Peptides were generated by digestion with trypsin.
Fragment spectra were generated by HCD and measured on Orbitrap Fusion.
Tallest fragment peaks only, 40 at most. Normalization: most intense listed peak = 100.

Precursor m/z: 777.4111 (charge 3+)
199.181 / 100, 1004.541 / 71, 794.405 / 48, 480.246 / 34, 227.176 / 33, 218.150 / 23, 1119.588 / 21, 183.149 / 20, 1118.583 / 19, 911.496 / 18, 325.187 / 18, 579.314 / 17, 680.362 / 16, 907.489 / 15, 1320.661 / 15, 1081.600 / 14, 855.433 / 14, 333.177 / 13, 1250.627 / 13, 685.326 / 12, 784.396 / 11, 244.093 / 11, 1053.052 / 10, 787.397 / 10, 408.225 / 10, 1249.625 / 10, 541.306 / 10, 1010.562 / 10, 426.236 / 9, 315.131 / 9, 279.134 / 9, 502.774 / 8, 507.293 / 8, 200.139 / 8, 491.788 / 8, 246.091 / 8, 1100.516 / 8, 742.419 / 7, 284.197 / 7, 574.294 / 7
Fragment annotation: [(218.150, "y2"), (333.177, "y3"), (480.246, "y4"), (579.314, "y5"), (680.362, "y6"), (794.405, "y7"), (907.489, "y8"), (1004.541, "y9"), (502.774, "y9(2+)"), (1118.583, "y10"), (1249.625, "y11"), (1320.661, "y12"), (227.176, "b2"), (284.197, "b3"), (911.496, "b9"), (1010.562, "b10"), (1081.600, "b11"), (200.139, "y2-H2O"), (199.181, "a2"), (244.093, "int GDA"), (246.091, "int MN"), (315.131, "int GDAA"), (325.187, "int NPI"), (426.236, "int PINT"), (1119.588, "y10 13C"), (1250.627, "y11 13C")]
Proposed peptide: LIGDAAKNQVAMNPINTVFDAK [0.99]
PTMs: none
Formula: C102H168N28O32S
Cleavages seen: 14 of 21
Neutral mass: 2329.211 Da